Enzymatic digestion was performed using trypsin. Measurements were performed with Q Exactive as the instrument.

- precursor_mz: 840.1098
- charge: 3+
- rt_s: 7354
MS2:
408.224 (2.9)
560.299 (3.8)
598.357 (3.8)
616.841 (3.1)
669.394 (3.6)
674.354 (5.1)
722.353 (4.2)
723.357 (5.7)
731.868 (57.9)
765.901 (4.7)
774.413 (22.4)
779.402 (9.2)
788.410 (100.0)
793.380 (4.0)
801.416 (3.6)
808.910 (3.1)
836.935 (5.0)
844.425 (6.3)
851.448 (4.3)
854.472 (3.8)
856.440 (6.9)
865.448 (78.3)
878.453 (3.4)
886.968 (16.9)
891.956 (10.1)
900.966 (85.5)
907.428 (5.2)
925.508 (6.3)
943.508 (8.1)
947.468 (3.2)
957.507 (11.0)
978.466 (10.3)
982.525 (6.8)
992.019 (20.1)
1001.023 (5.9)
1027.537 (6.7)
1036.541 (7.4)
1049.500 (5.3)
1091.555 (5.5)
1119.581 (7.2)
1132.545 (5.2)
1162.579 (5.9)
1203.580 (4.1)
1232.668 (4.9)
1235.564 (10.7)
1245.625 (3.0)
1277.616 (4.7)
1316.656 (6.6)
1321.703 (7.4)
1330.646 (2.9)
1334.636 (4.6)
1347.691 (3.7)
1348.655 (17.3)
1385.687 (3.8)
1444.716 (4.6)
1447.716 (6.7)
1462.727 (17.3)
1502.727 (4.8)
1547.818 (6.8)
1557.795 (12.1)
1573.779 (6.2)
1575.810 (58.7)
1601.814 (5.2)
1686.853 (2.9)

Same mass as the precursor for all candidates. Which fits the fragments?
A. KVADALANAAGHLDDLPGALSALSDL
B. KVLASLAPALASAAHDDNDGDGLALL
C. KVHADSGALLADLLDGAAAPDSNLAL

Option A, KVADALANAAGHLDDLPGALSALSDL.

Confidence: confident
Peaks accounted for: {"943.51": "y(10)", "598.36": "b(6)", "669.39": "b(7)", "854.47": "b(9)", "925.51": "b(10)", "982.53": "b(11)", "1119.58": "b(12)", "560.30": "b(12)(2+)", "1232.67": "b(13)", "616.84": "b(13)(2+)", "1347.69": "b(14)", "674.35": "b(14)(2+)", "1462.73": "b(15)", "731.87": "b(15)(2+)", "1575.81": "b(16)", "788.41": "b(16)(2+)", "836.94": "b(17)(2+)", "865.45": "b(18)(2+)", "900.97": "b(19)(2+)", "957.51": "b(20)(2+)", "1001.02": "b(21)(2+)", "1036.54": "b(22)(2+)", "1444.72": "b(15)-H2O", "723.36": "b(15)-NH3(2+)", "1557.80": "b(16)-H2O", "779.40": "b(16)-H2O(2+)", "856.44": "b(18)-H2O(2+)", "891.96": "b(19)-H2O(2+)", "992.02": "b(21)-H2O(2+)", "1027.54": "b(22)-H2O(2+)", "1547.82": "a(16)"}